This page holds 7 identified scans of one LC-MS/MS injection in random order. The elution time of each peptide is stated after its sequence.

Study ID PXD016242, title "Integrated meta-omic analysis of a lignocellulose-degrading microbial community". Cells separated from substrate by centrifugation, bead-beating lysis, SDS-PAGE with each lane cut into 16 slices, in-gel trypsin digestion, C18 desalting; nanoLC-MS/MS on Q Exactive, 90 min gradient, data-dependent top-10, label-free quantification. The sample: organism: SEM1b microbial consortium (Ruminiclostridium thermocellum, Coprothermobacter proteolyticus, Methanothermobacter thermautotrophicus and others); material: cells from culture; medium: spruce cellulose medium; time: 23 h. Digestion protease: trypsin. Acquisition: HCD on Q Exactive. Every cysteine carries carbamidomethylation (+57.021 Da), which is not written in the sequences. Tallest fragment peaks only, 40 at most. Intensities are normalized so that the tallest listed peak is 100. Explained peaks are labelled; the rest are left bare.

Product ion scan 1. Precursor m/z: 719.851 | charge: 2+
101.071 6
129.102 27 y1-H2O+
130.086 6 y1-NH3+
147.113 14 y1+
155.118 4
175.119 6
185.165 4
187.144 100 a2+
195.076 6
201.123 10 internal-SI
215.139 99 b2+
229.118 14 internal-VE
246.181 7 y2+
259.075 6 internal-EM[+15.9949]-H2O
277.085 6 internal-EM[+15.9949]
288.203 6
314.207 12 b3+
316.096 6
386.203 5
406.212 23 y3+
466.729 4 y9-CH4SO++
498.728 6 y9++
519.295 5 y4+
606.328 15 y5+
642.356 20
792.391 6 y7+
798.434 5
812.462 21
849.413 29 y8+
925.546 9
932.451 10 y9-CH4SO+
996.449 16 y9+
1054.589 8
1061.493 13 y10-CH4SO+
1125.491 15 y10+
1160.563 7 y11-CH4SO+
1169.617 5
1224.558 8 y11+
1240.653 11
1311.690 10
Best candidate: TLVEM[+15.9949]GADSICVK
Confidence: confident, 99%
tR = 27.7 min

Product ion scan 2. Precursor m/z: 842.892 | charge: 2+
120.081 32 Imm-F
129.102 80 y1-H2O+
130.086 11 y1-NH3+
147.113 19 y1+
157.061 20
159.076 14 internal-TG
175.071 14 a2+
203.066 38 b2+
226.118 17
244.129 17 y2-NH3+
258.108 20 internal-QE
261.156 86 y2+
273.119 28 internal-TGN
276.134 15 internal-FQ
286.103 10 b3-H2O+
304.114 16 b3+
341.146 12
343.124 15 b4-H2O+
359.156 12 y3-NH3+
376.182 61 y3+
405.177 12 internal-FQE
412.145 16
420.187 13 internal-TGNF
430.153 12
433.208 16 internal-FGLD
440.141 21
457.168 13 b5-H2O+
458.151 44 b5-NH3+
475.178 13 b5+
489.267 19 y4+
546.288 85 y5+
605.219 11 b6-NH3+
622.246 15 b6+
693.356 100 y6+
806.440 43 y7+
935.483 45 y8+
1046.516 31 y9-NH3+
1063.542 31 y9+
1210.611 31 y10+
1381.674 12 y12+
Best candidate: SDTGNFQEIFGLDNK
Confidence: confident, 99%
tR = 47.5 min

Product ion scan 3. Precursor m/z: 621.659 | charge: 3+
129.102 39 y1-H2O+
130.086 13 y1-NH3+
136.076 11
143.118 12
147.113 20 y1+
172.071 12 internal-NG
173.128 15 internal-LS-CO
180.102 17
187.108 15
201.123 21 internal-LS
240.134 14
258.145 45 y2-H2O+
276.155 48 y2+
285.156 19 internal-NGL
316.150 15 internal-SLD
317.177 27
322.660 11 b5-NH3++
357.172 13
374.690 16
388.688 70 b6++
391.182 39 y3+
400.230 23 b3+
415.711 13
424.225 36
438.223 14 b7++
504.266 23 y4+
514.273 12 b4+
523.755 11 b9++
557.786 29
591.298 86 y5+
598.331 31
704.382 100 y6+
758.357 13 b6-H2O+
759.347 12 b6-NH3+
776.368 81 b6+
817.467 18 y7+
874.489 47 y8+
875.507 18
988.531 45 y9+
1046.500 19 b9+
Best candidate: RKDNFDVNGLLSLDEK
Confidence: confident, 99%
tR = 36.0 min

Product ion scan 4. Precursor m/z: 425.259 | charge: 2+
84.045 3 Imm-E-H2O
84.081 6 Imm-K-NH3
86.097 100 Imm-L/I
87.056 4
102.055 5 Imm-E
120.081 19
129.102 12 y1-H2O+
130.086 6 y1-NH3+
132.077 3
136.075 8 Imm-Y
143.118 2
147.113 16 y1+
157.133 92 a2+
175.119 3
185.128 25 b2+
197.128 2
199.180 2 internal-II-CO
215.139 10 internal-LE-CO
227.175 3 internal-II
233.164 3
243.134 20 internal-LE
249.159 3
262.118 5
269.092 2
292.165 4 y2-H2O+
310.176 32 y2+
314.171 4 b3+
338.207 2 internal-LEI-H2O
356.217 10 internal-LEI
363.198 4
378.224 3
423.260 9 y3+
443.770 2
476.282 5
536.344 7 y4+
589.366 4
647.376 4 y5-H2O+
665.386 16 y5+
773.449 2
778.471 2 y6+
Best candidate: ALEIIYK
Confidence: confident, 99%
tR = 28.9 min

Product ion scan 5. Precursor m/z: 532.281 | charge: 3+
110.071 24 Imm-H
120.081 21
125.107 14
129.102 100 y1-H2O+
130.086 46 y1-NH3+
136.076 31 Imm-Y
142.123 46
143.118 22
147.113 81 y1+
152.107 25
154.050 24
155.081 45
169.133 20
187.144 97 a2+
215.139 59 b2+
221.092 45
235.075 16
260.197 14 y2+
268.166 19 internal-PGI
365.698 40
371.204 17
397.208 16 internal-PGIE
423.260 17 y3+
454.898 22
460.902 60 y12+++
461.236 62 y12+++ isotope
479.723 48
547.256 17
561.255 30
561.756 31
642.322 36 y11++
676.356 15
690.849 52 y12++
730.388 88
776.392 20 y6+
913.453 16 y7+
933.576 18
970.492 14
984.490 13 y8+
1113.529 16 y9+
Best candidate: LTPGIEAHTHDYIK
Confidence: confident, 99%
tR = 19.9 min

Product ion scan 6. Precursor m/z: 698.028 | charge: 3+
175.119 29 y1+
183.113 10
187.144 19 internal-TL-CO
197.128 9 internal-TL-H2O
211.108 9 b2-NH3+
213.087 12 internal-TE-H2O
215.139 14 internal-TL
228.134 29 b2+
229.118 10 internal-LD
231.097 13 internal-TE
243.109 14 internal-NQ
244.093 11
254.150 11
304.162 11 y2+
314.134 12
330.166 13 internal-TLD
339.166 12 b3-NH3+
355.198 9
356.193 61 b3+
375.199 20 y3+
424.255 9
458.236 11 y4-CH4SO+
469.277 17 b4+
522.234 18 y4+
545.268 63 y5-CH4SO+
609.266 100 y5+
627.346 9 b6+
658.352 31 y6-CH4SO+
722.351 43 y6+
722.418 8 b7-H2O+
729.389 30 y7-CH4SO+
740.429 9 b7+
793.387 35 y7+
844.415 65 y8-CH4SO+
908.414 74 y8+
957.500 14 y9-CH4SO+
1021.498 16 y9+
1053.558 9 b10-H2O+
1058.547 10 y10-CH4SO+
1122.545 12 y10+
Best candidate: LNQIGTLTETLDAISM[+15.9949]AER
Confidence: confident, 99%
tR = 58.6 min

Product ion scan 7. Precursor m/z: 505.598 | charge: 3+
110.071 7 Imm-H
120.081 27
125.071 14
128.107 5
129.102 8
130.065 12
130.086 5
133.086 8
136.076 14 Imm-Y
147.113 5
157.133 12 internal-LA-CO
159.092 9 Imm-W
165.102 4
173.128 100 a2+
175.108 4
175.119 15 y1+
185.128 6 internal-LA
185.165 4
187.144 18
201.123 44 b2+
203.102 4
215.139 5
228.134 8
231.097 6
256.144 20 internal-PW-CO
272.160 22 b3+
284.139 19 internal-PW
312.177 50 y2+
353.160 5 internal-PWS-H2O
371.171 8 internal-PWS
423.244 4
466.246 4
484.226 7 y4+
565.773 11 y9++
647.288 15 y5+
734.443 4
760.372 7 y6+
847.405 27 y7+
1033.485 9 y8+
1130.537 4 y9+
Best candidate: SLALPWSIYGDHR
Confidence: confident, 99%
tR = 43.7 min